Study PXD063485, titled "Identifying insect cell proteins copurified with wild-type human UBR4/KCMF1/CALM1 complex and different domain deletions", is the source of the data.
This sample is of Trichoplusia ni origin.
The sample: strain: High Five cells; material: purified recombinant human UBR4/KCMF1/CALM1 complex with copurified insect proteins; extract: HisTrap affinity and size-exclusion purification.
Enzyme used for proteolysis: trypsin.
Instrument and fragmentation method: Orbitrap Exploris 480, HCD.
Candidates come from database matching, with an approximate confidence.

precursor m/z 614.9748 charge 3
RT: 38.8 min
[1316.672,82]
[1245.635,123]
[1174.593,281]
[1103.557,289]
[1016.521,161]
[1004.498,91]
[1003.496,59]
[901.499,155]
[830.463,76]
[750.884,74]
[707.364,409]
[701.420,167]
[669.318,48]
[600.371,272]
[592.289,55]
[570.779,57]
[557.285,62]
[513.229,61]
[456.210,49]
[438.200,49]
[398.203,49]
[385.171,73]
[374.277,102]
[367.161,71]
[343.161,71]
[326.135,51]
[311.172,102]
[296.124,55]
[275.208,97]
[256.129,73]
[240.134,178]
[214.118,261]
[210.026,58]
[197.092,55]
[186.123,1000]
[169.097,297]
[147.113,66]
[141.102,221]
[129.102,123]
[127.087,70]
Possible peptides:
1. NVESPAAASDAETPEVKK 0.99
Molecular formula: C77H127N21O31
Theoretical neutral mass: 1841.9007 Da
Intensity explained: 88%
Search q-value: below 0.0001
From protein: Probable 26S proteasome non-ATPase regulatory subunit 3 (LOC113493512, A0A7E5VGA7)
Order not shown by the fragments: N1-V2, P14-E15
Fragment assignments:
y1-18: 129.10
internal PA-28: 141.10
y1: 147.11
internal PA: 169.10
a2: 186.12
b2-17: 197.09
b2: 214.12
internal PAA: 240.13
internal SPA: 256.13
y2: 275.21
internal PAAA: 311.17
b3-17: 326.14
b3: 343.16
y3: 374.28
internal ESPA: 385.17
internal PAAAS: 398.20
internal PAAASD: 513.23
y5: 600.37
b7: 669.32
y6: 701.42
y14^2+: 707.36
y15^2+: 750.88
y7: 830.46
y8: 901.50
y9: 1016.52
y10: 1103.56
y11: 1174.59
y12: 1245.64
y13: 1316.67